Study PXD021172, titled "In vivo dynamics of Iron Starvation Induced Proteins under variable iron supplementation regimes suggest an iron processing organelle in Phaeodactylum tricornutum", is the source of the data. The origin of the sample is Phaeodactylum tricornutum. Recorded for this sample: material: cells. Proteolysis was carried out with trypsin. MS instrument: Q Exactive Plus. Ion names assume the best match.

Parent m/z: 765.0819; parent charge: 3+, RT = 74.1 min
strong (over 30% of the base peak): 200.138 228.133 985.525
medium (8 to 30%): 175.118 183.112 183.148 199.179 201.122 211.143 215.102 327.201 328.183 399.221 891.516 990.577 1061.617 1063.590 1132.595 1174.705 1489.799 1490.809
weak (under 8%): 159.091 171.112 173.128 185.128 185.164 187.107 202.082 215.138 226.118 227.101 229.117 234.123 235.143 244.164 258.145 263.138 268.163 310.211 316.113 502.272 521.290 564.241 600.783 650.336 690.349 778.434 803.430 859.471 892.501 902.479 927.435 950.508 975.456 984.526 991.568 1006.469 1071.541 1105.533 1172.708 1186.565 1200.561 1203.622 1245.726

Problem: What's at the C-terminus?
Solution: That is lysine (K).

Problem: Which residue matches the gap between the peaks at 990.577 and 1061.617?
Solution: Gap 71.040: alanine (A), residue mass 71.037.

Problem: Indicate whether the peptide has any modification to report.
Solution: Negative.

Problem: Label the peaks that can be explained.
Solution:
y5 521.290
y6 +E 650.336
y7 +K 778.434
y8 +L 891.516
y9 +V 990.577
y10 +A 1061.617
y11 +I 1174.705
y12 +A 1245.726
y14 +DE 1489.799
y17 2+ +SNI 902.479
b2 +NI 228.133
b3 +V 327.201
a2 200.138
int DEA 316.113
y14 13C 1490.809

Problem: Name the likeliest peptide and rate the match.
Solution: NIVYSNIDEAIAVLKETATTK
Est. probability: 0.99
Not ruled out: none in contention

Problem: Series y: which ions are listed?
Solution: y5, y6, y7, y8, y9, y10, y11, y12, y14 and y17.

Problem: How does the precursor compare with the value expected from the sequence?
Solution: The error is +1.1 ppm relative to the theoretical m/z of 765.0810.